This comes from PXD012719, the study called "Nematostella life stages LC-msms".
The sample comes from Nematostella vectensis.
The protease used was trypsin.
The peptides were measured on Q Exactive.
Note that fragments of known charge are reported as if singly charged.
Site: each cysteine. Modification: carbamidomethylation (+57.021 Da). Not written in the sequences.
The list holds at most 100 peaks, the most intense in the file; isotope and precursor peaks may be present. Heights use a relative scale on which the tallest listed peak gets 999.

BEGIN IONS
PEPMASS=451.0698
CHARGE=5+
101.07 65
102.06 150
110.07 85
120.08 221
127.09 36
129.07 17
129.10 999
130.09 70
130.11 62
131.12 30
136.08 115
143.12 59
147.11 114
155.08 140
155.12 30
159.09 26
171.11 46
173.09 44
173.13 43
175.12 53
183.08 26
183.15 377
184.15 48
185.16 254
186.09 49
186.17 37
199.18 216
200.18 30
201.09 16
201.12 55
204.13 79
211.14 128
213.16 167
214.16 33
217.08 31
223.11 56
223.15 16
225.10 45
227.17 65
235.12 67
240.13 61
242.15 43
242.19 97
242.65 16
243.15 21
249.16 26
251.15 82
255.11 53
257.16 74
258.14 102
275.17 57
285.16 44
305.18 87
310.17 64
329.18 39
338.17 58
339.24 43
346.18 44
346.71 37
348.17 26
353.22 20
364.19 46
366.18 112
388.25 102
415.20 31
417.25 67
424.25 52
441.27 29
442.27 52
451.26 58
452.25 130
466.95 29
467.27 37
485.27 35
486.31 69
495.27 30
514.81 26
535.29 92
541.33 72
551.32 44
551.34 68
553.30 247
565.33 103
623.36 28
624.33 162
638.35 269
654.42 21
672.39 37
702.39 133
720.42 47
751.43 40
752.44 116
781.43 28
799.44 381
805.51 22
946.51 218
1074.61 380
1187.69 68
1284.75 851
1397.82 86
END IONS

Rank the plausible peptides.
EALKEAVILPIKFPHLFTGK, probability 0.99

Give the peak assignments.
y1 147.11 | y2 204.13 | y3 305.18 | y5 565.33 | y6 702.39 | y7 799.44 | y8 946.51 | y9 1074.61 | y10 1187.69 | y11 1284.75 | y12 1397.82 | b2 201.09 | y1-18 129.10 | y1-17 130.09 | y7-18 781.43 | b2-18 183.08 | b4-18 424.25 | b5-18 553.30 | b6-18 624.33 | a1 102.06 | a2 173.09 | internal-KEA 329.18 | internal-PIK 339.24 | internal-FPHL 495.27 | internal-PIKFPH 720.42 | Imm-H 110.07 | Imm-F 120.08 | y1-18 isotope 130.11

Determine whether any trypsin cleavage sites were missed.
2, located after K4 and K12.

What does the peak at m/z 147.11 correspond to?
The peak at m/z 147.11 comes from y1, that is, the last residue (K), charge 1+.

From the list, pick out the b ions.
b2.